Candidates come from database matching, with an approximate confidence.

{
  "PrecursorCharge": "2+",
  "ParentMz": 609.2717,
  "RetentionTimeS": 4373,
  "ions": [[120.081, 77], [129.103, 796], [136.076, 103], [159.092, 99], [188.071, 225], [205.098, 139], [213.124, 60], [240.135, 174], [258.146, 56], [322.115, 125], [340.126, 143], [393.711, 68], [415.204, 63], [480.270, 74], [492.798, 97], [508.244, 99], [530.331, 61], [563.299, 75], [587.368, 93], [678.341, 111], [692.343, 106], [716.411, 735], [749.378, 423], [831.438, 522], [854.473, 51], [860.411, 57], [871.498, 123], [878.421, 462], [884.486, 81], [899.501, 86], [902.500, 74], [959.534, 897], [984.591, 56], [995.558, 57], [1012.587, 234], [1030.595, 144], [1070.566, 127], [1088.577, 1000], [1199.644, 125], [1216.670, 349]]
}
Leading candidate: SDHEATLRCW (confident, 99%)
Mods: none
Molecular formula: C51H76N16O17S
Theoretical neutral mass: 1216.5295 Da
Precursor mass error: -0.5 ppm
Share of listed intensity explained: 20%
Bonds covered: 5 of 9
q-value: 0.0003
Order not shown by the fragments: S1-D2, T6-C9
Annotated peaks: y7 (878.421) | y6 (749.378) | b3 (340.126) | y1 (205.098) | b3-H2O (322.115) | y5 (678.341) | immonium W (159.092) | y8^2 (508.244) | y7-H2O (860.411)
Likely co-fragmented peptide: KEKDERILW, 2+, precursor 608.84. Ions: b2 (258.146) | y4 (587.368) | y5 (716.411) | y6 (831.438) | b7 (899.501) | y7 (959.534) | b8 (1012.587) | y8 (1088.577)

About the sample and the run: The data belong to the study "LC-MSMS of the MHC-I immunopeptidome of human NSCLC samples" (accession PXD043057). Taxonomy: Homo sapiens. Proteogenomic study of the MHC class I immunopeptidome of primary non-small cell lung cancer tumors, using sample-specific RNA-seq databases to identify MHC I-associated peptides and classify them as mutated or unmutated tumor antigens. All runs are tumor samples from individual patients, some injected twice, with no treatment or control groups. Conditions of this sample: material: lung tumor tissue; clinical group: non-small cell lung carcinoma; extract: MHC class I immunoprecipitation (W6/32), eluted peptides. The workflow contained no protease digestion step. MS used: orbitrap.